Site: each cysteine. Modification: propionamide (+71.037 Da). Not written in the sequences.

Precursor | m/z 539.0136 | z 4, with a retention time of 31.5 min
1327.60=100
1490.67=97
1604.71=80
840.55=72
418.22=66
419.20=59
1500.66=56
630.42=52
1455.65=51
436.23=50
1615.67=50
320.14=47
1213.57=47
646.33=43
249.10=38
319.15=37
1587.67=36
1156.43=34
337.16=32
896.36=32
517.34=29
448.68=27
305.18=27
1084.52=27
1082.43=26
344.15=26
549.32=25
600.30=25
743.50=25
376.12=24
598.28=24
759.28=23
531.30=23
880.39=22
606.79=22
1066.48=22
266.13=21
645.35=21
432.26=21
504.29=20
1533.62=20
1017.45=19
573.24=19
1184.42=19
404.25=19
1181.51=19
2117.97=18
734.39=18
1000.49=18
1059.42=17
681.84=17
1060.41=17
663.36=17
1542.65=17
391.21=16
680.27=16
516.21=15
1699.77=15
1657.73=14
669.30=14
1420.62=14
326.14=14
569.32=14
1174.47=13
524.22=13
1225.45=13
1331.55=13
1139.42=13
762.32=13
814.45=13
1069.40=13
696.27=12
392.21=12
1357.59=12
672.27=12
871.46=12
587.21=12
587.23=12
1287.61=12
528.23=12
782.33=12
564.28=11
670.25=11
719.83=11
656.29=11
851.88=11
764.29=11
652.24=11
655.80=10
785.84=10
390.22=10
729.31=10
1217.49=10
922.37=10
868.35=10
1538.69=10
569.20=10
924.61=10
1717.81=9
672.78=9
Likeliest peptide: QHAVINYDQDRDEHWVK
ID confidence: very high, 99%
Modified residues: none; Formula: C94H137N29O30; Error: +7.7 ppm; Cleavages seen: 11 of 16; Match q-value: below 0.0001; Protein match: Centrosomal protein of 170 kDa protein B (CEP170B, Q9Y4F5); Neutral mass: 2152.025 Da; Residues the ladder does not order: Q1-H2, D10-D12, W15-K17
Fragment matches: y10 1327.60 | y11 1490.67 | y12 1604.71 | b4-H2O 418.22 | b4-NH3 419.20 | b12 1455.65 | b4 436.23 | b3-NH3 320.14 | b6-NH3 646.33 | b2-NH3 249.10 | b3-H2O 319.15 | y12-NH3 1587.67 | b3 337.16 | y8 1084.52 | b5 549.32 | y9-NH3^2 598.28 | b5-H2O 531.30 | y9^2 606.79 | b2 266.13 | b6-H2O 645.35 | y3 432.26 | b6 663.36 | int(DRDE) 516.21 | y13-H2O 1699.77 | y4 569.32 | b12-NH3^2 719.83 | y10-NH3^2 13C 656.29 | y10-NH3^2 655.80 | y13 1717.81

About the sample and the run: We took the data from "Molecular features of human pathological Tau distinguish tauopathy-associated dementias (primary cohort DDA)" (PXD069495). Source species: Homo sapiens. Sample conditions: material: cerebral cortex; clinical group: chronic traumatic encephalopathy; extract: sarkosyl-insoluble fraction. Enzyme used for proteolysis: trypsin. Instrument = timsTOF Pro.